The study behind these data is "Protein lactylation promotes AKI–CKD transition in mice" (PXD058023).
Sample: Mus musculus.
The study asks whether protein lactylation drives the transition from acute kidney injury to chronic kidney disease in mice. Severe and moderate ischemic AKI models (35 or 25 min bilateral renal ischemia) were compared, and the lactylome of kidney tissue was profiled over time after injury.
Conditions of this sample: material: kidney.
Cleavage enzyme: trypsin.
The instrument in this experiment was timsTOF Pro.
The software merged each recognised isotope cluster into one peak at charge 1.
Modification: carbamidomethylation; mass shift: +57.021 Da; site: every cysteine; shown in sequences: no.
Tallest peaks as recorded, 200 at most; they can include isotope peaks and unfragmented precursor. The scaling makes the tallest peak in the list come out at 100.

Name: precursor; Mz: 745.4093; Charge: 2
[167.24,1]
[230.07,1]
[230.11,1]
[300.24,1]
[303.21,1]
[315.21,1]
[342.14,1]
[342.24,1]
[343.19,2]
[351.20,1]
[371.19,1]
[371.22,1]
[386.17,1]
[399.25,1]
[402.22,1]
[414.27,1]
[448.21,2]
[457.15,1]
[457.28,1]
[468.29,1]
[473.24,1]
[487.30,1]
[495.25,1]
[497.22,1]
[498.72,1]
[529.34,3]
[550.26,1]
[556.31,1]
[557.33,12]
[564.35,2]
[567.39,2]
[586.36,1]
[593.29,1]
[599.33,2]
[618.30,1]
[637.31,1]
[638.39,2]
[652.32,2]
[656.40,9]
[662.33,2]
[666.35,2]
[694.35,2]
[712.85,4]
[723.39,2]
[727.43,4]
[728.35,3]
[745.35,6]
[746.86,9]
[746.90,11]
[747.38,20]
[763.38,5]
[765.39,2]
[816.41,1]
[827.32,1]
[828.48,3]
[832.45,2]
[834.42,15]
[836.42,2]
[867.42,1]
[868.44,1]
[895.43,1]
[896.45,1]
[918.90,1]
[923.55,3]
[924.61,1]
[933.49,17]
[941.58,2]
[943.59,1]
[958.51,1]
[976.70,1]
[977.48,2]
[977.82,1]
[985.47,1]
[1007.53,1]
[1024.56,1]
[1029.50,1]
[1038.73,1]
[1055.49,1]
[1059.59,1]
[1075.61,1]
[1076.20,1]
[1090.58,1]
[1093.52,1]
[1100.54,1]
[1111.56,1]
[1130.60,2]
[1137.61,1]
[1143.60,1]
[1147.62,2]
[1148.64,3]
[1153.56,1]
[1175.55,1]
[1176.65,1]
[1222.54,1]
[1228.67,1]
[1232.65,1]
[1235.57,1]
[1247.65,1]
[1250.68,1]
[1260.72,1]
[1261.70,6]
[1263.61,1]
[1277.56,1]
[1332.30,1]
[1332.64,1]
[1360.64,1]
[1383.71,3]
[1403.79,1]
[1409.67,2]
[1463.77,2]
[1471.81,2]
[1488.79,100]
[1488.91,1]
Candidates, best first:
1. ASAIK(hib)VATLTADDK: highly likely
Mods: hydroxyisobutyrylation on K5 | Formula: C64H112N16O24 | Theoretical neutral mass: 1488.8035 Da | Mass error: +0.3 ppm | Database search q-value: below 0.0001 | Protein match: Transmembrane 7 superfamily member 3 (Tm7sf3, Q9CRG1) | Taxon: Mus musculus | Stretches of unproven order: A1-A3, L9-T10, A11-D12, D13-K14
Assigned peaks:
m/z 230.11: b(3)
m/z 343.19: b(4)
m/z 448.21: y(4)
m/z 529.34: a(5)
m/z 557.33: b(5)
m/z 638.39: b(6)-H2O
m/z 656.40: b(6)
m/z 662.33: y(6)
m/z 727.43: b(7)
m/z 763.38: y(7)
m/z 816.41: y(8)-H2O
m/z 828.48: b(8)
m/z 834.42: y(8)
m/z 923.55: b(9)-H2O
m/z 933.49: y(9)
m/z 1130.60: y(10)-NH3
m/z 1147.62: y(10)
m/z 1228.67: b(12)
m/z 1260.72: y(11)